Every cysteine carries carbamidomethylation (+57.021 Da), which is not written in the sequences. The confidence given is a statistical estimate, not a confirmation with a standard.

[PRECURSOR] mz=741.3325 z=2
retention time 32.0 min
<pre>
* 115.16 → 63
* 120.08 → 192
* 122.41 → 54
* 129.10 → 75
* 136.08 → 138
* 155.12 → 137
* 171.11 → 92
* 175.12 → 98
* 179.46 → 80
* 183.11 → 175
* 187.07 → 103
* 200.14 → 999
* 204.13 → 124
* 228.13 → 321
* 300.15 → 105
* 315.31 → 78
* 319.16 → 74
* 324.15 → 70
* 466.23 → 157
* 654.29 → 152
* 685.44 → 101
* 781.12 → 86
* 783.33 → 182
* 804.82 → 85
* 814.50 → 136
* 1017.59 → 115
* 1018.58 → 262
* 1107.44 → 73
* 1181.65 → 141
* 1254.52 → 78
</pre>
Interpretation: NIEENVEGMFDGK
How sure: near certain, 99%
PTMs: none
Molecular formula: C62H96N16O24S
Error: +0.0 ppm
Cleavages seen: 6 of 12
Organism: Anncaliia algerae
Fragment ions:
<pre>
* 115.16 → 63 "?"
* 120.08 → 192 "immonium F"
* 122.41 → 54 "?"
* 129.10 → 75 "y1-H2O"
* 136.08 → 138 "?"
* 155.12 → 137 "?"
* 171.11 → 92 "?"
* 175.12 → 98 "?"
* 179.46 → 80 "?"
* 183.11 → 175 "?"
* 187.07 → 103 "internal EG"
* 200.14 → 999 "a2"
* 204.13 → 124 "y2"
* 228.13 → 321 "b2"
* 300.15 → 105 "?"
* 315.31 → 78 "?"
* 319.16 → 74 "y3"
* 324.15 → 70 "?"
* 466.23 → 157 "y4"
* 654.29 → 152 "y6"
* 685.44 → 101 "?"
* 781.12 → 86 "?"
* 783.33 → 182 "y7"
* 804.82 → 85 "?"
* 814.50 → 136 "?"
* 1017.59 → 115 "?"
* 1018.58 → 262 "?"
* 1107.44 → 73 "?"
* 1181.65 → 141 "?"
* 1254.52 → 78 "y11"
</pre>

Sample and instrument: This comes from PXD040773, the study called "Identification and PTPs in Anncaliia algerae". Organism of origin: Anncaliia algerae. Sample details: material: purified polar tubes from germinated spores; extract: sequential extract: 2.5% SDS, then 2.5% SDS with 100 mM DTT. The proteins underwent trypsin digestion. The spectra come from Q Exactive HF, and fragmentation was by HCD.